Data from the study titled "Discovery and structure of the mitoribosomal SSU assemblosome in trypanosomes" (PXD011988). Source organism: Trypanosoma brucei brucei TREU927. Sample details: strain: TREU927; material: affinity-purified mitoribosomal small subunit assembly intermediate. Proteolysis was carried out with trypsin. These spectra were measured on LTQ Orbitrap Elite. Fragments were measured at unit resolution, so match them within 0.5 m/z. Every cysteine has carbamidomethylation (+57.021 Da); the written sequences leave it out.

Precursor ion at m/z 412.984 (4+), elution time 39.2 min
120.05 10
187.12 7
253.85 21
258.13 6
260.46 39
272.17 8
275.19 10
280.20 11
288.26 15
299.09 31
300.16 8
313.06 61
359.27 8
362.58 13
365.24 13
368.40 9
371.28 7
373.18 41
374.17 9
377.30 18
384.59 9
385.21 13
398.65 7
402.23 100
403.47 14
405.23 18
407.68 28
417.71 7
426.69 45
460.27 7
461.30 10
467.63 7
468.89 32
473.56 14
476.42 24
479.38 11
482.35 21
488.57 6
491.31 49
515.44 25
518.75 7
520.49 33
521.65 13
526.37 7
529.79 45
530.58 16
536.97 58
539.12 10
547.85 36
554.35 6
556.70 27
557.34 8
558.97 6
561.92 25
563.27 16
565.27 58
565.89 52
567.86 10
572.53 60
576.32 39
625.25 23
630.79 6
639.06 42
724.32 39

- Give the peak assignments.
  m/z 260.46: y2 +LK
m/z 373.18: y3 +L
m/z 520.49: y4 +F
m/z 536.97: y9++
m/z 572.53: y10++ +A
m/z 377.30: b3 +GRY
m/z 253.85: b4++ +E
m/z 473.56: b8++
m/z 529.79: b9++ +L
m/z 565.27: b10++ +A
m/z 639.06: b11++ +F
m/z 426.69: b11+++
m/z 359.27: b3-H2O
m/z 479.38: y8++ or y12+++
m/z 120.05: immonium F
m/z 374.17: y3 iso1
m/z 521.65: y4 iso1

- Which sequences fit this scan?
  {"GRYEADRPLAFLLK": 0.99}

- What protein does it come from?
  G domain-containing protein (Tb09.211.3900, Q38DB9), residues 497 to 510.

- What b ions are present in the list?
  b3, b4, b8, b9, b10 and b11.

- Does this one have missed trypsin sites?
  Missed after R2; count 1.